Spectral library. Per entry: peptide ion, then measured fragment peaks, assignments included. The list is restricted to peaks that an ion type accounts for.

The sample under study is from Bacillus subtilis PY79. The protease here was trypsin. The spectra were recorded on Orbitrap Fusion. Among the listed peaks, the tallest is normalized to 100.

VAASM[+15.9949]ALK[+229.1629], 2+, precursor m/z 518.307
143.118: 16 a_2
171.113: 33 b_2
212.103: 3 internal-AAS-H2O
230.114: 4 internal-AAS
230.171: 33 cleaved tag
242.150: 8 b_3
288.102: 5 internal-ASM[+15.9949]-H2O
306.113: 13 internal-ASM[+15.9949]
322.221: 9 y_4-CH4SO^2
354.221: 3 y_4^2
376.277: 84 y_1
377.150: 5 internal-AASM[+15.9949]
489.362: 73 y_2
560.399: 100 y_3
643.437: 25 y_4-CH4SO
707.435: 8 y_4
730.469: 28 y_5-CH4SO
794.468: 10 y_5
801.507: 16 y_6-CH4SO
865.505: 4 y_6
872.544: 3 y_7-CH4SO
Confidence: very strong